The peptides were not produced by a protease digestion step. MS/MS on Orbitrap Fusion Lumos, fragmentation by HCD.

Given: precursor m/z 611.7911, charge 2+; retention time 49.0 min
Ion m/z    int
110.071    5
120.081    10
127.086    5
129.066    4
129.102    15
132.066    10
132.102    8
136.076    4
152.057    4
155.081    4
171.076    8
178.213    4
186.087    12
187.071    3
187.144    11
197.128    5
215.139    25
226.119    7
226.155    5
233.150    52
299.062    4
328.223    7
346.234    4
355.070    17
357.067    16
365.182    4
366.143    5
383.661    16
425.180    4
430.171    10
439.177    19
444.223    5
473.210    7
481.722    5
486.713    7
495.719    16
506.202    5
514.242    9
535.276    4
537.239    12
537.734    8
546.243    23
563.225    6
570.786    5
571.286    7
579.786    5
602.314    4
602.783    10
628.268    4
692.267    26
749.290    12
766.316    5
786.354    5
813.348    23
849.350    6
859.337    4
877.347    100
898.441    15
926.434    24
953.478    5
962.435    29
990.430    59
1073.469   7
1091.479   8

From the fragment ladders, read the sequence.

The precursor at m/z 611.7911, charge 2+, has a neutral mass of 1221.568 Da.

y ladder, read from the C-terminal end, beginning with water plus a proton (19.018):
y1 132.102: +113.084 = L/I
y2 233.150: +101.048 = T
y3 346.234: +113.084 = L/I
Mass difference, last y ion to MH+: 876.34 = residues left unassigned

b ladder from the N-terminus, baseline proton = 1.007:
b 506.202: +505.195 = residues left unassigned
b 563.225: +57.023 = G
b 692.267: +129.042 = E
b 749.290: +57.023 = G
b 877.347: +128.057 = Q
b 990.430: +113.083 = L/I
b 1091.479: +101.049 = T
Last b -> MH+ - H2O (whole peptide): 113.09 = L/I

Sequence with mass gaps: <gap 505.195>GEGQLTL. I and L are not distinguished.

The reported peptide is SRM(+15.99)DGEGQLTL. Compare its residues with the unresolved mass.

The gap of 505.195 is SRM(+15.99)D, calculated 505.195.
Its calculated mass is 1221.566 Da, and the precursor gives 1221.568.

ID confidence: 0.99
Assignments: 132.102 -> y1, 186.087 -> int GQ, 187.071 -> int GE, 215.139 -> y2-H2O, 233.150 -> y2, 328.223 -> y3-H2O, 346.234 -> y3, 366.143 -> b7-H2O(2+), 430.171 -> b8-H2O(2+), 439.177 -> b8(2+), 486.713 -> b9-H2O(2+), 495.719 -> b9(2+), 506.202 -> b4, 537.239 -> b10-H2O(2+), 537.734 -> b10-NH3(2+), 546.243 -> b10(2+), 563.225 -> b5, 602.783 -> prec-H2O(2+), 628.268 -> b6-CH4SO, 692.267 -> b6, 749.290 -> b7, 813.348 -> b8-CH4SO, 849.350 -> a8, 859.337 -> b8-H2O, 877.347 -> b8, 926.434 -> b9-CH4SO, 962.435 -> a9, 990.430 -> b9, 1073.469 -> b10-H2O, 1091.479 -> b10